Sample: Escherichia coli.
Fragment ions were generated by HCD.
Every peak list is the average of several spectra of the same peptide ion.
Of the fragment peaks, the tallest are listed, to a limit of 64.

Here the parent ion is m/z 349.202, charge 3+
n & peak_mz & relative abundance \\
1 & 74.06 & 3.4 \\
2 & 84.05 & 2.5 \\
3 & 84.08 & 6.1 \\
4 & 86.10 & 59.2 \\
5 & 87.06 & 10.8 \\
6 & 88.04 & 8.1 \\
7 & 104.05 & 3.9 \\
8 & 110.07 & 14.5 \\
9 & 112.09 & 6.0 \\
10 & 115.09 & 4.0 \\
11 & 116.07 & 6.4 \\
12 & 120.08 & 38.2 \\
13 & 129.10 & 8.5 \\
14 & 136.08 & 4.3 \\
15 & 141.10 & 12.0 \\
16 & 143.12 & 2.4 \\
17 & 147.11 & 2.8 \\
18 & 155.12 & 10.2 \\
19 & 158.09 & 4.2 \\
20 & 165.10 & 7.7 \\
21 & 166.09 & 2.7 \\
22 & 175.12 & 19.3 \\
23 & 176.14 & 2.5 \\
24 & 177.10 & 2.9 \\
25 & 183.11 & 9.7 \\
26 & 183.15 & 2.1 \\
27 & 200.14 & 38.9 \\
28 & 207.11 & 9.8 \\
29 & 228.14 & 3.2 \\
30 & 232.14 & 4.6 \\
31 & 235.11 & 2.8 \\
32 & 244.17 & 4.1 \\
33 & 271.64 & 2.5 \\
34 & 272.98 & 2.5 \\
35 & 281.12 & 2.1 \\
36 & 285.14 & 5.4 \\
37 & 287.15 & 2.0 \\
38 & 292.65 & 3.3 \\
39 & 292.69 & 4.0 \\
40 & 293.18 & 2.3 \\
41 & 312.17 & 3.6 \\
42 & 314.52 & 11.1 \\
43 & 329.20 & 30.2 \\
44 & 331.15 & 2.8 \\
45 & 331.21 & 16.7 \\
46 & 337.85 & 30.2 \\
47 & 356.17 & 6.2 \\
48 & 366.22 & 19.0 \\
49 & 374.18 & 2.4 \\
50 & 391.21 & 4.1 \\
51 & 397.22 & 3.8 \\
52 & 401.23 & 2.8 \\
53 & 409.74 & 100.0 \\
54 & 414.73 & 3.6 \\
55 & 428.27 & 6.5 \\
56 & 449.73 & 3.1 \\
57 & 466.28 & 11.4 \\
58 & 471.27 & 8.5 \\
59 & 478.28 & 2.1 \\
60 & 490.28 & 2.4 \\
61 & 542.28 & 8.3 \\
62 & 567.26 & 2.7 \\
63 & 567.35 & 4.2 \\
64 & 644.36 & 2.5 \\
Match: NISFRVPGR (very high, 99%)
Elemental formula: C46H76N16O12 | Explained intensity: 62% | Bonds covered: 8 of 8 | Species: Escherichia coli | Order not fixed by the main ion series: none
Fragment ions: 175.12 y1, 232.14 y2, 329.20 y3, 165.10 y3(2+), 428.27 y4, 292.69 y5(2+), 366.22 y6(2+), 409.74 y7(2+), 466.28 y8(2+), 228.14 b2, 158.09 y1-NH3, 312.17 y3-NH3, 401.23 y7-NH3(2+), 87.06 a1, 200.14 a2, 207.11 internal SF-CO, 235.11 internal SF, 391.21 internal SFR, 490.28 internal SFRV, 86.10 imm L/I, 112.09 imm R-NH3, 120.08 imm F, 293.18 y5(2+) iso1